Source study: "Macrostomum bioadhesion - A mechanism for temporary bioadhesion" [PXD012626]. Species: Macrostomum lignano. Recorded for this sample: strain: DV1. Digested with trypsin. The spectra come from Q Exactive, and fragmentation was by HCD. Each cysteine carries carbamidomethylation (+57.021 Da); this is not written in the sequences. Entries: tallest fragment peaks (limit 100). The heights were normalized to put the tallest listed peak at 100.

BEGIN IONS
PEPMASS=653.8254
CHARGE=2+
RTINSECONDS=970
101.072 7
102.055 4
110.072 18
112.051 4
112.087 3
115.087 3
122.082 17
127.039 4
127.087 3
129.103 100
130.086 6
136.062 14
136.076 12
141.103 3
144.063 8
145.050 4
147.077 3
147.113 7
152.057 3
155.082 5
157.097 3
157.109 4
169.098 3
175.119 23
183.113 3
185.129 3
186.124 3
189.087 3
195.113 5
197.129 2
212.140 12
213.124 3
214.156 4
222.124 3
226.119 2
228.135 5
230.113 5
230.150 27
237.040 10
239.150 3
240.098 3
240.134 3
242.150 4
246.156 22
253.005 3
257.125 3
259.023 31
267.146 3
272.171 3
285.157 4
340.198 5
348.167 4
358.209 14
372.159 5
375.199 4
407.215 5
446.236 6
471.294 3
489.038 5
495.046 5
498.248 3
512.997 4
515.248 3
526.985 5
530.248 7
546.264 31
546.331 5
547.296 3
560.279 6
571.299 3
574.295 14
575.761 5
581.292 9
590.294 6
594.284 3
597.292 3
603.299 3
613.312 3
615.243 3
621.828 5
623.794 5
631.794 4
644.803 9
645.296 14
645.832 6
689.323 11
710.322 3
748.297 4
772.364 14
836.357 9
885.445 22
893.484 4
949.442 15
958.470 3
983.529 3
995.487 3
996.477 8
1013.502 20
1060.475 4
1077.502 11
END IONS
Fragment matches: y1 (175.119) | y2 (246.156) | y3 (375.199) | y4 (446.236) | y5 (574.295) | y6 (689.323) | y7 (836.357) | y8 (949.442) | y9 (1077.502) | y10++ (603.299) | b2 (230.150) | b3 (358.209) | b4 (471.294) | y1-H2O (157.109) | y7-CH4SO (772.364) | y8-CH4SO (885.445) | y9-CH4SO (1013.502) | y9-NH3 (1060.475) | y9-H2O++ (530.248) | y10-CH4SO++ (571.299) | b2-H2O (212.140) | b2-NH3 (213.124) | b3-H2O (340.198) | precursor-CH4SO++ (621.828) | immonium Q (101.072) | immonium E (102.055) | immonium R-NH3 (112.087)
ID: TKQLM(+15.99)DQAEAR
ID confidence: almost certain, 99%
Could also be: n/a
Modifications: oxidation on M5 | Molecular formula: C52H91N17O20S | Theoretical neutral mass: 1305.6347 Da | Error: +1.2 ppm | Share of listed intensity explained: 35% | Bonds covered: 10 of 10 | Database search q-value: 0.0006 | Precursor neutral mass: 1305.636 Da